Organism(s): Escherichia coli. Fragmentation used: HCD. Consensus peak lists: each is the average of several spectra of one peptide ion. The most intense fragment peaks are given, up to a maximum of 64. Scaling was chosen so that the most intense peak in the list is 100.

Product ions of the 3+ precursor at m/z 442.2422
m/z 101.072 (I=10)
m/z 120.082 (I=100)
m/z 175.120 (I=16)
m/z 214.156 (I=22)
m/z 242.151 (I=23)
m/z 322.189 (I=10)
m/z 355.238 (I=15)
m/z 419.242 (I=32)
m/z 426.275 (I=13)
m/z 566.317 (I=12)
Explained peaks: 242.151: b(2), 214.156: a(2), 175.120: y(1), 355.238: b(3), 426.275: b(4), 101.072: imm Q
First choice: LQLAWPQQQGR - 90%
PTMs: none
Protein match: Malonyl-[acyl-carrier protein] O-methyltransferase (bioC, P12999)
Organism: Escherichia coli